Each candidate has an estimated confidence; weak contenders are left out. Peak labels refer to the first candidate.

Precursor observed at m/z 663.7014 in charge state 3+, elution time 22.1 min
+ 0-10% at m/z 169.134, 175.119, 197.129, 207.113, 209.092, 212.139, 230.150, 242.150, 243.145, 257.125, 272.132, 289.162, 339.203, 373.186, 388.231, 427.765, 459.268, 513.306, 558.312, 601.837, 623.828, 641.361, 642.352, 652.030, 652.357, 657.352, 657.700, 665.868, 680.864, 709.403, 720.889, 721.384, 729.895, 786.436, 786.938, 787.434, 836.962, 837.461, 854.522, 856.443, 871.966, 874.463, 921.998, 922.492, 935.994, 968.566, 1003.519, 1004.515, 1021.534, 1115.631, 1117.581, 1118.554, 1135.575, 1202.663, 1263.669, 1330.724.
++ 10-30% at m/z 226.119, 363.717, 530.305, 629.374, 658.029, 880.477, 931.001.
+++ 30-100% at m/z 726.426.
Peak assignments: 175.12 -> y1 +R | 289.16 -> y2 +N | 388.23 -> y3 +V | 459.27 -> y4 +A | 530.31 -> y5 +A | 629.37 -> y6 +V | 726.43 -> y7 +P | 363.72 -> y7²⁺ | 854.52 -> y8 +K | 427.77 -> y8²⁺ | 968.57 -> y9 +N | 1115.63 -> y10 +F | 1202.66 -> y11 +S | 601.84 -> y11²⁺ | 1330.72 -> y12 +Q | 665.87 -> y12²⁺ | 729.90 -> y13²⁺ +Q | 786.44 -> y14²⁺ +L | 836.96 -> y15²⁺ +T | 558.31 -> y15³⁺ | 880.48 -> y16²⁺ +S | 931.00 -> y17²⁺ +T | 230.15 -> b2 +KT | 787.43 -> b7 | 874.46 -> b8 +S | 1021.53 -> b9 +F | 1135.58 -> b10 +N | 1263.67 -> b11 +K | 680.86 -> b12²⁺ +P | 272.13 -> y2-NH3 | 709.40 -> y7-NH3 | 657.35 -> y12-NH3²⁺ | 720.89 -> y13-H2O²⁺ | 871.97 -> y16-NH3²⁺ | 922.00 -> y17-H2O²⁺ | 922.49 -> y17-NH3²⁺ | 212.14 -> b2-H2O | 513.31 -> b5-H2O | 641.36 -> b6-H2O | 642.35 -> b6-NH3 | 1003.52 -> b9-H2O | 1118.55 -> b10-NH3 | 623.83 -> b11-NH3²⁺ | 657.70 -> prec-H2O³⁺ | 658.03 -> prec-NH3³⁺ | 169.13 -> internal-PV-CO | 197.13 -> internal-PV | 242.15 -> internal-LQ | 243.15 -> internal-NK | 257.13 -> internal-QQ | 339.20 -> internal-PVAA | 786.94 -> y14²⁺ iso1 | 837.46 -> y15²⁺ iso1 | 1004.52 -> b9-H2O iso1
Potential peptides:
1. KTSTLQQSFNKPVAAVNR | 0.99
Monoisotopic mass: 1988.0803 Da | Error: +1.0 ppm | Matched intensity: 91% | Bonds covered: 17 of 17 | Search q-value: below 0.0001 | Protein match: Translation initiation factor IF-2 (infB, Q7MYY7) | Position in protein: 309-326 | Taxon: Photorhabdus laumondii | Measured neutral mass: 1988.082 Da | Stretches of unproven order: none

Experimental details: The sample was taken from Photorhabdus laumondii. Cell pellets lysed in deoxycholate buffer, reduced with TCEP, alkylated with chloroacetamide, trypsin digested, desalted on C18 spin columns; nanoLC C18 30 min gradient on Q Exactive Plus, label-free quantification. Enzymatic digestion was performed using trypsin.